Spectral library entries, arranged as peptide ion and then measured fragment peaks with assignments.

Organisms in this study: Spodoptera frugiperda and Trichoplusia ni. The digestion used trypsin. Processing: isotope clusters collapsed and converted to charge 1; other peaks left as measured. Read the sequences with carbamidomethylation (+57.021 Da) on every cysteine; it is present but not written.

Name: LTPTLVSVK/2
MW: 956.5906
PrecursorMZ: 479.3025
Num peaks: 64
110.072 41
120.081 21
122.071 12
125.108 8
129.102 45 y1-H2O
130.086 47 y1-NH3
136.076 15
142.123 26
147.113 70 y1
150.066 9
152.107 12
159.113 22
167.093 31
169.134 8
171.113 14
173.129 15
175.119 21
178.061 33
181.097 13
185.165 9
187.108 15
187.144 46 a2
195.088 100
199.108 15
201.124 6
213.087 6
213.160 9
215.139 21 b2
223.156 6
241.082 9
246.181 15 y2
251.150 6
260.197 21
294.182 13 b3-H2O
308.172 27
312.193 15 b3
323.146 10
333.213 20 y3
359.265 8
373.280 8
392.182 35
411.262 7 PTLV internal
432.282 12 y4
462.272 8
505.268 7
505.292 11
529.241 6
533.283 6
545.366 18 y5
560.280 6
586.262 25
627.334 6
646.415 29 y6
651.373 8
657.331 13
671.353 6
693.295 6
699.343 9
710.356 8
743.465 67 y7
764.456 10
807.410 10
904.461 13
1012.448 8
ID confidence: confident

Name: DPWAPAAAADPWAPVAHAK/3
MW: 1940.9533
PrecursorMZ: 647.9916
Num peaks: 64
110.072 24 immonium H
115.087 6 AA-CO internal
120.081 38
125.071 11
129.102 23 y1-H2O
130.065 21
130.086 10 y1-NH3
136.076 33
141.102 14 AP-CO internal
143.081 9 AA internal
147.113 14 y1
155.081 11
159.092 87 immonium W
169.097 25 AP internal
169.134 6
175.119 12
185.092 18 a2
196.061 7
209.103 19 AH internal
213.087 17 b2
218.150 9 y2
223.107 6
240.134 31 APA internal
252.098 12
256.144 29 PW-CO internal
258.107 8 AAD internal
268.166 6 APV internal
280.140 6 AHA internal
283.176 7
284.140 39 PW internal
311.171 20 APAA internal
329.146 7 AAAD internal
355.173 22
355.211 20 y3
377.230 6
381.155 8 b3-H2O
382.209 14 PAAAA internal
399.167 44 b3
405.225 12 PVAH internal
426.198 11
426.248 20 y4
442.278 22
448.268 7
451.232 6
470.203 35 b4
476.262 21 PVAHA internal
497.235 52 PAAAAD internal
525.316 6 y5
547.300 7
568.272 8
582.230 7
605.342 22 y6-NH3
622.367 100 y6
638.291 7 b6
653.265 7
693.404 41 y7
709.329 18 b7
759.394 6
768.405 12
780.367 16 b8
855.435 19
879.483 15 y8
966.430 8 b10
976.536 58 y9
ID confidence: confident

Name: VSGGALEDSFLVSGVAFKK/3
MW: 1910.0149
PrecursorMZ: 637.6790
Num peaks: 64
110.072 26
120.081 88 immonium F
126.055 12
129.102 100 y1-H2O
130.086 37 y1-NH3
136.076 47
147.113 59 y1
157.134 9
159.113 34 a2
175.119 19
185.128 11
185.165 22
186.087 12 GGA internal
187.108 26 b2
195.113 9
199.180 9
201.123 15
202.082 16 SGG internal
215.139 12
216.098 10
217.133 37
228.134 10 GVA internal
230.150 12
244.093 9
245.127 26
248.160 41
273.119 22 SGGA internal
275.206 13 y2
276.170 12
327.163 10
342.181 14
345.176 20
362.204 31
386.201 9
422.276 10 y3
443.225 9
462.233 15
475.290 12
493.314 14 y4
516.280 9
588.370 12
588.816 19
649.403 11 y6
686.311 49
703.399 11
736.435 39 y7
771.406 10
799.396 31
835.506 28 y8
884.490 12
912.479 36
932.502 37
948.587 21 y9
1026.520 20
1079.568 24
1095.659 9 y10
1141.590 10
1158.614 30
1176.621 22
1182.696 12 y11
1255.659 21
1273.679 93
1297.720 16 y12
1426.759 13 y13
ID confidence: confident